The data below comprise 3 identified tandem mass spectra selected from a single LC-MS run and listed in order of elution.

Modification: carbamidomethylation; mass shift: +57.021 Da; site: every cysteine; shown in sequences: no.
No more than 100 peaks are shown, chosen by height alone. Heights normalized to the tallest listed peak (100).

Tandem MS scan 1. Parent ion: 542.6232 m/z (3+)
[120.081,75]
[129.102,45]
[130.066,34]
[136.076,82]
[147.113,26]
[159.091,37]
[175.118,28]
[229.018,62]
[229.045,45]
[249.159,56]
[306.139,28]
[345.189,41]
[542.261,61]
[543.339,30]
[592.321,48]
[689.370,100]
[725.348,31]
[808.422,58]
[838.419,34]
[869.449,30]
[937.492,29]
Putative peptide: LCSAHGVLVPGGFGVR
Reliability: very likely
Fragment annotation: 120.08: immonium F, 175.12: y1, 345.19: y7^2+, 592.32: y6, 689.37: y7, 725.35: b7, 838.42: b8, 937.49: b9

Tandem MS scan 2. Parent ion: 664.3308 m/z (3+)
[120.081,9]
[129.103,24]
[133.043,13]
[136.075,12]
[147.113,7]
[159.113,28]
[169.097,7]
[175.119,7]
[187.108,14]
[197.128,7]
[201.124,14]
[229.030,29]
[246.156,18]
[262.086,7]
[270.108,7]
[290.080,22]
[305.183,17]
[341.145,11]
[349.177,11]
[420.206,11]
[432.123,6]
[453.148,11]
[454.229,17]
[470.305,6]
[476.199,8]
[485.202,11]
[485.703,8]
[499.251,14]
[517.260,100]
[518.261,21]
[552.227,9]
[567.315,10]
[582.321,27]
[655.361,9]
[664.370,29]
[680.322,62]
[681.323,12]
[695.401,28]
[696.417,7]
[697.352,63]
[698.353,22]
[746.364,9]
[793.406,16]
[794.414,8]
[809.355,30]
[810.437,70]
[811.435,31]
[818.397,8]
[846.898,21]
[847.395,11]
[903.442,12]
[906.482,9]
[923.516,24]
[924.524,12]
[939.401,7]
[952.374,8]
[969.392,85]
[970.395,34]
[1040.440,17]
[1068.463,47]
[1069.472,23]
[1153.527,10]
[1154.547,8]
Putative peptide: DIKPENLLVCEYPDGTK
Reliability: near certain
Fragment annotation: 129.10: y1-H2O, 133.04: immonium C(cam), 136.08: immonium Y, 147.11: y1, 201.12: a2, 262.09: CE-CO internal, 270.11: PDG internal, 290.08: CE internal, 305.18: y3, 341.15: PEN internal, 349.18: b6^2+, 420.21: y4, 454.23: PENL internal, 476.20: y8-H2O^2+, 485.20: y8^2+, 485.70: y8^2+ isotope, 499.25: y5-H2O, 517.26: y5, 518.26: y5 isotope, 567.32: PENLL internal, 680.32: y6, 681.32: y6 isotope, 697.35: b6, 698.35: b6 isotope, 793.41: b7-NH3, 794.41: b7-NH3 isotope, 809.36: y7, 810.44: b7, 811.44: b7 isotope, 906.48: b8-NH3, 923.52: b8, 924.52: b8 isotope, 952.37: y8-NH3, 969.39: y8, 970.40: y8 isotope, 1068.46: y9, 1069.47: y9 isotope

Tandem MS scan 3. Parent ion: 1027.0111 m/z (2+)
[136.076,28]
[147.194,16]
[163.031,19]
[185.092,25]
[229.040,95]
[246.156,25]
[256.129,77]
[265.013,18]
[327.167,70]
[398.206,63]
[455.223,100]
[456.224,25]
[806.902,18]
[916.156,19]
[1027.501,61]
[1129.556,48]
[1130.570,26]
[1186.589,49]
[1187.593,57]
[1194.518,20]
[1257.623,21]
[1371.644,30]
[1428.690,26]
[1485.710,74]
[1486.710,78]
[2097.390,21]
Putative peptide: [Acetyl]-AAAAAGLGGGGAGPGPEAGDFLAR
Reliability: near certain
Fragment annotation: 185.09: b2, 246.16: y2, 256.13: b3, 327.17: b4, 398.21: b5, 455.22: b6, 456.22: b6 isotope, 1129.56: y11, 1186.59: y12, 1187.59: y12 isotope, 1257.62: y13, 1428.69: y16, 1485.71: y17, 1486.71: y17 isotope

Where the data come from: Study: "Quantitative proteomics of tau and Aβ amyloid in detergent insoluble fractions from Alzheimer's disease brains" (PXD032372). Biological source: Homo sapiens. The sample: material: frontal cortex; clinical group: Alzheimer's disease. Protease: trypsin. Recorded with HCD fragmentation (instrument: Orbitrap Eclipse).